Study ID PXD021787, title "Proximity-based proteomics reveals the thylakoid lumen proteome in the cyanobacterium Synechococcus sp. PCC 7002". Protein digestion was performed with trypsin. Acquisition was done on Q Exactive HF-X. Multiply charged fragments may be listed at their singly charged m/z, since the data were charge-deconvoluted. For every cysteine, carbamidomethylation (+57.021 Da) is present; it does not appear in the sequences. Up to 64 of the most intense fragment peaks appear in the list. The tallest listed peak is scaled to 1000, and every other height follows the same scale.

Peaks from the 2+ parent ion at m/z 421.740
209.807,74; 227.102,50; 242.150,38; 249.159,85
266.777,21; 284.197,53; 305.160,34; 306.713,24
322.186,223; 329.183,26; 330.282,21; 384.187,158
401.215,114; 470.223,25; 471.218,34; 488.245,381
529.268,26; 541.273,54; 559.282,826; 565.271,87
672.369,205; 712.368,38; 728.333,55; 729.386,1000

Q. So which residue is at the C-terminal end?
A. R, that is, arginine.

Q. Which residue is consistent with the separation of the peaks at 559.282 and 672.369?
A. gap=113.087; residue=leucine or isoleucine (L/I); residue mass=113.084

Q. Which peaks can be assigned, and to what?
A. 227.102: internal-PE, 242.150: internal-GIA, 284.197: b3, 329.183: internal-GIAS, 384.187: y3-NH3, 401.215: y3, 471.218: y4-NH3, 488.245: y4, 541.273: y5-H2O, 559.282: y5, 672.369: y6, 712.368: y7-NH3, 729.386: y7

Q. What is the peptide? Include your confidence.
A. IGIASPER (99%)

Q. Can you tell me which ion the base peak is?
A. The identity of the m/z 729.386 peak is y7: the last 7 residues (GIASPER), charge 1+.

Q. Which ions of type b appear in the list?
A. b3.

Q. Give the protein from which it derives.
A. DNA-directed RNA polymerase subunit gamma (rpoC1, Q55085, Picosynechococcus sp.), residues 14 to 21.